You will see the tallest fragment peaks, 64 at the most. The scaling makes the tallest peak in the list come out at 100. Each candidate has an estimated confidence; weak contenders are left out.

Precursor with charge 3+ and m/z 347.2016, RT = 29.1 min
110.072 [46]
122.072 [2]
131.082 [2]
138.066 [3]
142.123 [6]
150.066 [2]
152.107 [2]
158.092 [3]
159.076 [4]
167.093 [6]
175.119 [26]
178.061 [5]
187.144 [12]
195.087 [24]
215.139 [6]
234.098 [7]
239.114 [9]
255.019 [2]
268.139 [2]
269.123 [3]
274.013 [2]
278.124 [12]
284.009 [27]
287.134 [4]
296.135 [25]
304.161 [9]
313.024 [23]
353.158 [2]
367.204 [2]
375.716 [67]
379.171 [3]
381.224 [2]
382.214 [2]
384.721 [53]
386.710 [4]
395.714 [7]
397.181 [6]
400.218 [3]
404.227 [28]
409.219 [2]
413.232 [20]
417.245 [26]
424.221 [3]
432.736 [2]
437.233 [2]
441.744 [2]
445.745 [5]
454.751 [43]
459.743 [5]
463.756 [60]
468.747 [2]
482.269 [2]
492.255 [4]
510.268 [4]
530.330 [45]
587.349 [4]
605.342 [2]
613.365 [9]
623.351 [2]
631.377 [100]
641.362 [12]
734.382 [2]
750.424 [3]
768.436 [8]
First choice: ITGHTLLER (prob. 99%)
Mods: none
Formula: C45H78N14O14
Monoisotopic mass: 1038.5822 Da
Precursor error: +0.7 ppm
Explained intensity: 82%
Cleavages seen: 8 of 8
Source protein: Malonate--CoA ligase ACSF3, mitochondrial (ACSF3, Q4G176)
Protein positions: 346-354
Species: Homo sapiens
Measured neutral mass: 1038.583 Da
Interpreted peaks: 110.072 imm. H; 131.082 internal TG-CO; 158.092 y1-NH3; 159.076 internal TG; 167.093 internal GH-CO; 175.119 y1; 187.144 a2; 195.087 internal GH; 215.139 b2; 239.114 internal HT; 278.124 internal TGH-H2O; 287.134 y2-NH3; 296.135 internal TGH; 304.161 y2; 375.716 y6-H2O++; 381.224 a4; 384.721 y6++; 397.181 internal TGHT; 400.218 y3-NH3; 404.227 y7-H2O++; 409.219 b4; 413.232 y7++; 417.245 y3; 454.751 y8-H2O++; 463.756 y8++; 482.269 a5; 492.255 b5-H2O; 510.268 b5; 530.330 y4; 605.342 b6-H2O; 613.365 y5-H2O; 623.351 b6; 631.377 y5; 750.424 y6-H2O; 768.436 y6

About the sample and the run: Source organism: Homo sapiens. MS2 fragmentation method: HCD.